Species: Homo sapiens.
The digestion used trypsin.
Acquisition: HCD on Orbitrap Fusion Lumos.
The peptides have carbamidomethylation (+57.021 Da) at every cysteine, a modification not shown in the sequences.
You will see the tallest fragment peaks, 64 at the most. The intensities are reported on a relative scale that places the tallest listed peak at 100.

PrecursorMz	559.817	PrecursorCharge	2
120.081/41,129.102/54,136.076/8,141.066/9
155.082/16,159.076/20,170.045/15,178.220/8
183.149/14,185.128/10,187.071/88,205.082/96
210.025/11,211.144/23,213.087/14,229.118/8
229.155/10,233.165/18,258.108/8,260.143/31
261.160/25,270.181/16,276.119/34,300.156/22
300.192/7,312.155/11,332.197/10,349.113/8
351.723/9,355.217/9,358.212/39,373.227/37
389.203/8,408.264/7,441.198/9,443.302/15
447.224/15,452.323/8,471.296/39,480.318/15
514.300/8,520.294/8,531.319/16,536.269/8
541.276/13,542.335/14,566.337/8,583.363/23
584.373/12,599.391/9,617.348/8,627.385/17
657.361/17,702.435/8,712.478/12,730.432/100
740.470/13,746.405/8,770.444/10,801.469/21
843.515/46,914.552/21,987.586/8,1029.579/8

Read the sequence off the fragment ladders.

The uncharged mass of the precursor at m/z 559.817 (2+) is 1117.619 Da.

The y series is read from the C-terminus and starts from water plus a proton (19.018):
y? 205.082: +186.064 = tentatively W, or A + D, or E + G, order unknown
y? 276.119: +71.037 = A
y? 389.203: +113.084 = L/I
y? 536.269: +147.066 = F
y? 746.405: +210.136 = tentatively L/I + P, order unknown
y? 987.586: +241.181 = tentatively K + L/I, order unknown
Final y -> MH+: 131.04 = M

b series, N-terminal residue first, counted from a proton (1.007):
b2 260.143: +259.136 = tentatively K + M, order unknown
b3 373.227: +113.084 = L/I
b5 583.363: +210.136 = tentatively L/I + P, order unknown
b6 730.432: +147.069 = F
b7 843.515: +113.083 = L/I
b8 914.552: +71.037 = A
b9 1029.579: +115.027 = D
Remainder from the last b ion to MH+ minus water: 71.04 = A

The complement of y 987.586 lies 128.10 from b 260.143: K

Sequence with mass gaps: MKL(210.136 Da)FLADA. Each L may be isoleucine.

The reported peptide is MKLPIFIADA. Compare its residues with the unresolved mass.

The gap of 210.136 is PI, calculated 210.137.
Whole peptide: calculated 1117.621 Da, measured 1117.619.

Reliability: confident, 99%
Assignments: b(6)+ (730.432); y(2)+ (205.082); y(2)-H2O+ (187.071); b(7)+ (843.515); F immonium (120.081); int LPIF (471.296); int PIF (358.212); b(3)+ (373.227); y(3)+ (276.119); b(2)+ (260.143); int IF (261.160); int LP (211.144); b(5)+ (583.363); int IAD (300.156); b(8)+ (914.552); int IF-CO (233.165); int PIFIAD (657.361); int FIAD (447.224); int PIFIA (542.335); int LP-CO (183.149); int FIA (332.197); int IA (185.128); b(3)-H2O+ (355.217); int KLPI (452.323); y(3)-H2O+ (258.108); a(6)+ (702.435); y(9)+ (987.586); y(5)+ (536.269); y(7)+ (746.405); y(4)+ (389.203); b(5)-NH3+ (566.337); b(9)+ (1029.579)